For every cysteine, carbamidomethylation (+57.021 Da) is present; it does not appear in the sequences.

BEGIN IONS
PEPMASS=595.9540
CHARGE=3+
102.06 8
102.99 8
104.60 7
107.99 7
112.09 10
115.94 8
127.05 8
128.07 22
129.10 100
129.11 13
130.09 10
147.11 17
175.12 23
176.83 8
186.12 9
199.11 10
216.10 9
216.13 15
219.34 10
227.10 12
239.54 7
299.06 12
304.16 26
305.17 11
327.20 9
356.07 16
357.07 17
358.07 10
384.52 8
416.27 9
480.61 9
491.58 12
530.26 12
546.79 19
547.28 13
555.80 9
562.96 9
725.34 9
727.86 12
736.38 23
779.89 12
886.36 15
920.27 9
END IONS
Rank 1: unidentified

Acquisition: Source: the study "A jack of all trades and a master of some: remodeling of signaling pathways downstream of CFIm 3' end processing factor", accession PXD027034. Organism(s): Homo sapiens. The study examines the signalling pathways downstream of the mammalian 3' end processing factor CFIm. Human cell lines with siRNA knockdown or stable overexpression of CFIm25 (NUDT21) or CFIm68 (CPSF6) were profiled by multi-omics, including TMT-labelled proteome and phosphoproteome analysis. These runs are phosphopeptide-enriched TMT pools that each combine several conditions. Conditions of this sample: material: cultured cells (cell line). Note that the instrument was Q Exactive HF. Fragment m/z values are accurate only to about 0.5.